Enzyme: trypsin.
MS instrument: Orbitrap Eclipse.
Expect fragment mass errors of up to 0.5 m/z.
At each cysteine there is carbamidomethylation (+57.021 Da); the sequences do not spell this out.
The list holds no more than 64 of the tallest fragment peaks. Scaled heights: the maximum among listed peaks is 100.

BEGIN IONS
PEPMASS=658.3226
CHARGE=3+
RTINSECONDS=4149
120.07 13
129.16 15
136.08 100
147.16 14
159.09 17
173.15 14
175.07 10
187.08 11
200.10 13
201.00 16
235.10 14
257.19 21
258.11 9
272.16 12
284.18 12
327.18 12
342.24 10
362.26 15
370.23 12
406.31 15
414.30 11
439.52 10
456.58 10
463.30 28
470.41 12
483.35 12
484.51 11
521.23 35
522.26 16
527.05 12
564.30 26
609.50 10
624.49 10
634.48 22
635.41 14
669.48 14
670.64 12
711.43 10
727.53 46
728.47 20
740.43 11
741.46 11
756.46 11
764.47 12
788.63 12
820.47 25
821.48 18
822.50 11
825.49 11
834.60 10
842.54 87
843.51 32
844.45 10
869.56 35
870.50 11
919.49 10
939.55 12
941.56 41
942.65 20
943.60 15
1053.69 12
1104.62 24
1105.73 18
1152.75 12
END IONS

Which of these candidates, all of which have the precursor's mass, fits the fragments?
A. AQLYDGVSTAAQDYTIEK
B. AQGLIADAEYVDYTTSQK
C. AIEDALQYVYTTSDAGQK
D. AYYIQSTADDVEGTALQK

Answer: B (AQGLIADAEYVDYTTSQK).

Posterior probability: 99%
Ion assignments:
| m/z | ion |
|---|---|
| 136.08 | immonium Y |
| 842.54 | y7 |
| 727.53 | y6 |
| 941.56 | y8 |
| 869.56 | b9 |
| 843.51 | y7 iso1 |
| 463.30 | y4 |
| 564.30 | y5 |
| 1104.62 | y9 |
| 257.19 | b3 |
| 728.47 | y6 iso1 |
| 942.65 | y8 iso1 |
| 1105.73 | y9 iso1 |
| 129.16 | y1-18 or b3(2+) |
| 362.26 | y3 |
| 147.16 | y1 |
| 669.48 | b7 |
| 200.10 | b2 |
| 370.23 | b4 |
| 483.35 | b5 |
| 870.50 | b9 iso1 |
| 825.49 | y7-17 |
| 740.43 | b8 |